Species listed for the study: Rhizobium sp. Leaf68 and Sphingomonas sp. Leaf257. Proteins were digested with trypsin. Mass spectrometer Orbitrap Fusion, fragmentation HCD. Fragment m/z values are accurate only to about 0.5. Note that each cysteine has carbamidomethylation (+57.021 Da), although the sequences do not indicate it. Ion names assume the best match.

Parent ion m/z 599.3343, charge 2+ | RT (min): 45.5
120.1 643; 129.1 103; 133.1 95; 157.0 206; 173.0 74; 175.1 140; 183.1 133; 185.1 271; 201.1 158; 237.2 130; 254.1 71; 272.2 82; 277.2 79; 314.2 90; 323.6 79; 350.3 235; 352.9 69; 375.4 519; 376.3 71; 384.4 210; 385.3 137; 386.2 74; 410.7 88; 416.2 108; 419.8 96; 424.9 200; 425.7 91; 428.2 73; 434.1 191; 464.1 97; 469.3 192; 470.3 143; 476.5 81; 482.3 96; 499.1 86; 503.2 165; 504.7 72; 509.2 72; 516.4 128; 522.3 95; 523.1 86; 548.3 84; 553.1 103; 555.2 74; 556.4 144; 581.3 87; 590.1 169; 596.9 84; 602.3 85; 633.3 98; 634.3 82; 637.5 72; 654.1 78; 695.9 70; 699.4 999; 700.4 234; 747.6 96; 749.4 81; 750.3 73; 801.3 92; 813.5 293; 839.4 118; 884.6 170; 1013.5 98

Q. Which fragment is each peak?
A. y1 +R at 175.1 | y4 +GAL at 416.2 | y5 +S at 503.2 | y6 +V at 602.3 | y7 +P at 699.4 | y7(2+) at 350.3 | y8 +N at 813.5 | y9 +A at 884.6 | y10 +E at 1013.5 | b2 +LA at 185.1 | b3 +E at 314.2 | b9 at 839.4 | b5-NH3 at 482.3 | y1-H2O or a2 at 157.0 | y7 iso1 at 700.4

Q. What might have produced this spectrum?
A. LAEANPVSGALR, probability 0.99

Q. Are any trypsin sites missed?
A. Missed sites: 0.